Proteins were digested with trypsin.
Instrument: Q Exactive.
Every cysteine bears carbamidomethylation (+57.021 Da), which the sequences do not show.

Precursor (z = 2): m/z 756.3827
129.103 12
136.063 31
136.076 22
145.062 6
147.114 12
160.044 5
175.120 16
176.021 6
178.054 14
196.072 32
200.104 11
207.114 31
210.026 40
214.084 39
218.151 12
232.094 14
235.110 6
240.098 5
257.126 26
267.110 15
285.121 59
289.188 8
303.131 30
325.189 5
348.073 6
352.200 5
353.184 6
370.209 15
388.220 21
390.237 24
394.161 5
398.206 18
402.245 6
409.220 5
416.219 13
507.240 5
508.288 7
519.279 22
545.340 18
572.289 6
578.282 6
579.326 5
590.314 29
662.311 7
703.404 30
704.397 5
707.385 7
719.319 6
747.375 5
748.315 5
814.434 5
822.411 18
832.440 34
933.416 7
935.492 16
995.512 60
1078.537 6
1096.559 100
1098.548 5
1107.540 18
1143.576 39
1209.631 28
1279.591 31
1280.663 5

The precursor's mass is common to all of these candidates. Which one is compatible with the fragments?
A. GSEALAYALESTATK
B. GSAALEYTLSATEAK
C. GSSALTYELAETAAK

C.

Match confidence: confident
Fragment matches: 1096.559 (y10), 995.512 (y9), 285.121 (b4-H2O), 214.084 (b3-H2O), 832.440 (y8), 703.404 (y7), 303.131 (b4), 590.314 (y6), 1209.631 (y11), 390.237 (y4), 136.076 (imm Y), 519.279 (y5), 388.220 (a5), 398.206 (b5-H2O), 232.094 (b3), 416.219 (b5), 218.151 (y2), 129.103 (y1-H2O), 147.114 (y1), 289.188 (y3), 662.311 (b7-H2O), 1078.537 (y10-H2O), 145.062 (b2), 747.375 (precursor-H2O++), 394.161 (TYE internal), 352.200 (y7++), 1280.663 (y12), 814.434 (y8-H2O)
Further peaks fit a co-eluting peptide: AYGDGDLDQAVYAR/2 at m/z 757.35, with 175.120 (y1), 235.110 (b2), 409.220 (y3), 508.288 (y4), 579.326 (y5), 707.385 (y6), 822.411 (y7), 1279.591 (y12)